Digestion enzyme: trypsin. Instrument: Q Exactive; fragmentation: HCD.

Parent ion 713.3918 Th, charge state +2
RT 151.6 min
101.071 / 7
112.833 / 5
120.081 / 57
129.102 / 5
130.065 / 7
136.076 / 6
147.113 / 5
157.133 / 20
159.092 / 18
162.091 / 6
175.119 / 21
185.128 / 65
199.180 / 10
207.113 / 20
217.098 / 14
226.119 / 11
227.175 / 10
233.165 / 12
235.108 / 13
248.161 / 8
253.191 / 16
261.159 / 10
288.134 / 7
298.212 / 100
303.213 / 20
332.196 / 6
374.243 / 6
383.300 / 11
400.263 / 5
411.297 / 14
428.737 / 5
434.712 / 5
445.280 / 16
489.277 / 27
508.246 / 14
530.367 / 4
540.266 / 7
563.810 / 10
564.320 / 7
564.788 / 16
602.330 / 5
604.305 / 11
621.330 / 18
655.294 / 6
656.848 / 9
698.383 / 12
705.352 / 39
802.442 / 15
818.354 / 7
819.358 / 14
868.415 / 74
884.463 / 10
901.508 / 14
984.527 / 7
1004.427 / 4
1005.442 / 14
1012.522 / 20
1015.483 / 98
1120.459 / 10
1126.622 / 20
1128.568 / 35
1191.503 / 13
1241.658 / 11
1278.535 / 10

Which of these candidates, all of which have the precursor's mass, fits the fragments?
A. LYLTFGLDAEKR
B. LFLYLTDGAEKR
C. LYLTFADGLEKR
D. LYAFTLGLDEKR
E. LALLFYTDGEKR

Candidate E: LALLFYTDGEKR. Matched ions (b and y): 3 for A, 5 for B, 3 for C, 3 for D and 17 for E.

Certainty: 99%
Explained peaks: y1 (175.119), y2 (303.213), y4 (489.277), y5 (604.305), y6 (705.352), y7 (868.415), y7(2+) (434.712), y8 (1015.483), y8(2+) (508.246), y9 (1128.568), y9(2+) (564.788), y10 (1241.658), y10(2+) (621.330), y11(2+) (656.848), b2 (185.128), b3 (298.212), b4 (411.297), a2 (157.133), a4 (383.300), int(LL-CO) (199.180), int(LL) (227.175), int(LF-CO) (233.165), int(LF) (261.159), int(LLF) (374.243), int(ALLF) (445.280), immonium F (120.081), immonium Y (136.076)